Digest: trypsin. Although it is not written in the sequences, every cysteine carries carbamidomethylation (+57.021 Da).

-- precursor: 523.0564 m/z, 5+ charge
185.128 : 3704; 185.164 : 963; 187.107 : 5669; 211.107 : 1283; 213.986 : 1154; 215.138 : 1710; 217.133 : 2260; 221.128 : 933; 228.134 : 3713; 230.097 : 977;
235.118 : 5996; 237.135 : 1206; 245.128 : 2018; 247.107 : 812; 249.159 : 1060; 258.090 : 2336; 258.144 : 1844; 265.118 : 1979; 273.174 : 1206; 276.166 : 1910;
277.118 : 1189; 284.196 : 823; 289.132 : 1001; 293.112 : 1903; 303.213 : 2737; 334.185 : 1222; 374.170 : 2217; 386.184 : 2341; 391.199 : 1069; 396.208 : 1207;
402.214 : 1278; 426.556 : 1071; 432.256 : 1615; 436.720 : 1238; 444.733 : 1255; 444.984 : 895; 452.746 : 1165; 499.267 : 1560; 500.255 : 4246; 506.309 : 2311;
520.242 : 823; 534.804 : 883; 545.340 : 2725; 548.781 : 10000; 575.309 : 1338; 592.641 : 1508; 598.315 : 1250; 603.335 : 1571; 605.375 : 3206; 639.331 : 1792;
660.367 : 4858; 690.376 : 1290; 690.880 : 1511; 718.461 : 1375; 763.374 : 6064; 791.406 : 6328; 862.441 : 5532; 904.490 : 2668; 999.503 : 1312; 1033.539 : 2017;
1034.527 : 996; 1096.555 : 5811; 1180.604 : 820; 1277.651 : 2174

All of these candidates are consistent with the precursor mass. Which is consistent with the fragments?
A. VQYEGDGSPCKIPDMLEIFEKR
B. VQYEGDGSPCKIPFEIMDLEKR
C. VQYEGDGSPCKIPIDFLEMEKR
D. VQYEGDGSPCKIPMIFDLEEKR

Candidate B, VQYEGDGSPCKIPFEIMDLEKR.

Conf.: 0.99
Peak annotations: y2 at 303.213 | y3 at 432.256 | y4 at 545.340 | y4²⁺ at 273.174 | y5 at 660.367 | y6 at 791.406 | y6²⁺ at 396.208 | y7 at 904.490 | y7²⁺ at 452.746 | y8 at 1033.539 | y9 at 1180.604 | y10 at 1277.651 | y10²⁺ at 639.331 | y10³⁺ at 426.556 | y14³⁺ at 592.641 | b2 at 228.134 | b3 at 391.199 | b4 at 520.242 | b2-NH3 at 211.107 | b3-NH3 at 374.170 | PCK internal at 386.184 | CKI internal at 402.214 | PCKI internal at 499.267